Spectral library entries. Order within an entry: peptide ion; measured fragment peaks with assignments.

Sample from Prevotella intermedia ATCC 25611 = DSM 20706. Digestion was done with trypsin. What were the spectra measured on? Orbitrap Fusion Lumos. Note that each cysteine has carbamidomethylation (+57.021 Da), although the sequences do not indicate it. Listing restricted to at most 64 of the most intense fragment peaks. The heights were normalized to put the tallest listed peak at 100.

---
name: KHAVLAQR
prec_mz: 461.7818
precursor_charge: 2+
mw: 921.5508
masses: [83.323, 84.080, 106.172, 110.071, 129.102, 130.947, 148.544, 148.910, 148.925, 148.930, 148.935, 158.093, 179.528, 180.891, 187.955, 199.262, 209.102, 226.119, 227.506, 230.424, 231.124, 234.282, 248.847, 249.135, 266.161, 336.419, 374.215, 397.735, 455.342, 487.298, 586.365, 657.403, 794.461, 847.963, 923.314]
heights: [6, 21, 6, 33, 24, 6, 6, 9, 27, 9, 12, 5, 6, 6, 5, 7, 14, 5, 5, 5, 42, 5, 6, 8, 9, 7, 9, 75, 6, 17, 37, 100, 17, 6, 6]
ann: [null, "imm(K-NH3)", null, "imm(H)", null, null, null, null, null, null, null, "y1-NH3", null, null, null, null, "int(HA)", null, null, null, null, null, null, "b2-NH3", "b2", null, "y3", "y7++", null, "y4", "y5", "y6", "y7", null, null]
Confidence in the match: 0.99